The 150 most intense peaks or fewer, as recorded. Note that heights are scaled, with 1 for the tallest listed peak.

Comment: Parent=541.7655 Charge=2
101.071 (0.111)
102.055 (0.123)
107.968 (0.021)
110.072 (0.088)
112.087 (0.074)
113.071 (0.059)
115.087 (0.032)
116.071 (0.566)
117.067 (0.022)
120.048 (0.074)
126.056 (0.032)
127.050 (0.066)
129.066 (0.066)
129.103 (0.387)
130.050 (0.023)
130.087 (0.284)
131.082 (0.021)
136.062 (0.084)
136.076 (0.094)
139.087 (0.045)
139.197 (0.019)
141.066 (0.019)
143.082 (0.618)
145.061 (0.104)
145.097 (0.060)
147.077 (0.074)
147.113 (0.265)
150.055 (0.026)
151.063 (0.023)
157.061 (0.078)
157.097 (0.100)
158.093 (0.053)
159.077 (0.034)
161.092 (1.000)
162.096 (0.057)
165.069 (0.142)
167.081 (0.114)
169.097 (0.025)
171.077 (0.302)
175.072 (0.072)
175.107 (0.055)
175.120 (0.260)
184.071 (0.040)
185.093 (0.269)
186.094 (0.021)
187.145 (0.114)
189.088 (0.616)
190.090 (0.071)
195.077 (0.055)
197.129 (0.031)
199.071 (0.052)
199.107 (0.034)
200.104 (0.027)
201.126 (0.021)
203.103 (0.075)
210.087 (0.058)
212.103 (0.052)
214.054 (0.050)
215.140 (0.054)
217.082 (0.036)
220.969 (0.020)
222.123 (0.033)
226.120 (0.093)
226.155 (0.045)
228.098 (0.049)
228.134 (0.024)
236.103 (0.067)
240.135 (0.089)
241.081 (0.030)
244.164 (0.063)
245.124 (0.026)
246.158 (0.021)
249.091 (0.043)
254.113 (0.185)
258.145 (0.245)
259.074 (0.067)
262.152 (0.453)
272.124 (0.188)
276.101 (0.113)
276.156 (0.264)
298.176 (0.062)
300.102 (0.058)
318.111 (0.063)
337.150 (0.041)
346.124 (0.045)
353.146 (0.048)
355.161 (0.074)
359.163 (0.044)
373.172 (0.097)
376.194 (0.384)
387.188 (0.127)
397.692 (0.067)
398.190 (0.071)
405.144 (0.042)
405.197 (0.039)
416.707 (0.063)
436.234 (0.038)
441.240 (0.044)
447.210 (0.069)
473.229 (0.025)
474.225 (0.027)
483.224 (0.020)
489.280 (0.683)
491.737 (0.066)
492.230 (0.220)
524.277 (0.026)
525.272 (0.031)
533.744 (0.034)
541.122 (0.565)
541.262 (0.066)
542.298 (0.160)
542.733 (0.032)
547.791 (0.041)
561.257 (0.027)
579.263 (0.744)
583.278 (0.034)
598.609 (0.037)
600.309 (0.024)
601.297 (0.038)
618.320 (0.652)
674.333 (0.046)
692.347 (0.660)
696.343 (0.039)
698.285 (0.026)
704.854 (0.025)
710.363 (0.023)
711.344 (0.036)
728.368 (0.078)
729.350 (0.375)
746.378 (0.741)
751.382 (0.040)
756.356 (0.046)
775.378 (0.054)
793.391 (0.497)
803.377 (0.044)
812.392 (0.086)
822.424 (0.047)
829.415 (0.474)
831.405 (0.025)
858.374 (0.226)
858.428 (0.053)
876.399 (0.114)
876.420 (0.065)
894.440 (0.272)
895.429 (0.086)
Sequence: TSTTLSSEEK
ID confidence: 0.99
PTMs: none; Chemical formula: C43H75N11O21; Precursor error: +2.4 ppm; Cleavages seen: 8 of 9; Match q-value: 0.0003; Precursor neutral mass: 1081.516 Da; Residues whose order the peaks leave open: T1-S2
What each peak is:
y1 147.113
y2 276.156
y3 405.197
y4 492.230
y5 579.263
y6 692.347
y7 793.391
y8 894.440
b2 189.088
y1-H2O 129.103
y1-NH3 130.087
y2-H2O 258.145
y3-H2O 387.188
y4-H2O 474.225
y5-H2O 561.257
y6-H2O 674.333
y7-H2O 775.378
b2-H2O 171.077
b3-H2O 272.124
b4-H2O 373.172
a2 161.092
int(SEE) 346.124
E immonium 102.055
a2 isotope 162.096
b2 isotope 190.090

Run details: Sample organism: Homo sapiens. Experimental condition: strain: HCT116 RAD21-mAID-mClover OsTIR1; material: chromatin-bound protein immunoprecipitate. The enzyme used for digestion was trypsin. Instrument of acquisition: Q Exactive. These are deconvoluted peaks, so an ion of higher charge, the precursor included, can appear at its 1+ m/z.